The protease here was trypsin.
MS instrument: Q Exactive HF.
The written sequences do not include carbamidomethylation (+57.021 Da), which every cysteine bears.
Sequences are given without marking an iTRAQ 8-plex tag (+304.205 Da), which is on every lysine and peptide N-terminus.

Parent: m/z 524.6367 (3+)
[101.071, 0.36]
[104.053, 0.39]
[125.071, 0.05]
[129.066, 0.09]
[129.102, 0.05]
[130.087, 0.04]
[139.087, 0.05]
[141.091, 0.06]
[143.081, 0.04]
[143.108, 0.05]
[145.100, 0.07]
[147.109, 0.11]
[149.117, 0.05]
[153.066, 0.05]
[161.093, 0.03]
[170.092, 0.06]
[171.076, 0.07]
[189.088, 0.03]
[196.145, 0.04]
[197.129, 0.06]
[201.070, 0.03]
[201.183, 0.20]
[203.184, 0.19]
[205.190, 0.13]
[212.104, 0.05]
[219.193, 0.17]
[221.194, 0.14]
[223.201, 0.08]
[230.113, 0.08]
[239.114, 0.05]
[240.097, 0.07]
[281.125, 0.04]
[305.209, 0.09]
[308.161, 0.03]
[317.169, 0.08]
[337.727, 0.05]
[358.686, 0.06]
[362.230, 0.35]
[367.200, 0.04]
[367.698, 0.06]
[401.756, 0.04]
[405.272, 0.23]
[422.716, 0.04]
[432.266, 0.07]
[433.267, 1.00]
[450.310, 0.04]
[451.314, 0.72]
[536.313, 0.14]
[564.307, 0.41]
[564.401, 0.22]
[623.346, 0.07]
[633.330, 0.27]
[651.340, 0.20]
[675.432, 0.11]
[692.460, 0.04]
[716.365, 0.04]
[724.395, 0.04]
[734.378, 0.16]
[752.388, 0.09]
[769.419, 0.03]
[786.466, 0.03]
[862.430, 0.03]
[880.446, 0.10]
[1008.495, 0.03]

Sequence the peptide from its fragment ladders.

Precursor at m/z 524.6367 and 3+, hence neutral mass 1570.888 Da.

y series, C-terminal residue first, counted from water plus a proton (19.018):
y1 451.314: +432.296 = K(+304.21)
y2 564.401: +113.087 = L/I
y3 692.460: +128.059 = Q
The gap from the last y ion to the whole peptide (MH+) is 879.44, which corresponds to a gap that this step does not resolve

Reading the b ions from the N-terminus, with a proton (1.007) as the start:
b1 362.230: +361.223 = G with the terminal +304.21
b2 433.267: +71.037 = A
b3 564.307: +131.040 = M
b4 651.340: +87.033 = S
b5 752.388: +101.048 = T
b6 880.446: +128.058 = Q
b7 1008.495: +128.049 = Q
From the end of the b ladder to the whole peptide (MH+, less water): 545.39 = maybe K(+304.21) + L/I; order not shown

Calculated mass 1570.896 Da; matched peptide GAMSTQQIK. The steps do not tell L from I, so the letters chosen there are not shown by the ladders.

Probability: 99%
What each peak is: y1 (451.31), y2 (564.40), y3 (692.46), b1 (362.23), b2 (433.27), b3 (564.31), b4 (651.34), b5 (752.39), b6 (880.45), b7 (1008.50), y3-NH3 (675.43), b4-H2O (633.33), b5-H2O (734.38), b6-H2O (862.43), a2 (405.27), a3 (536.31), a4 (623.35), a5 (724.40), int(TQ) (230.11), imm(Q) (101.07), imm(M) (104.05), cleaved tag (305.21)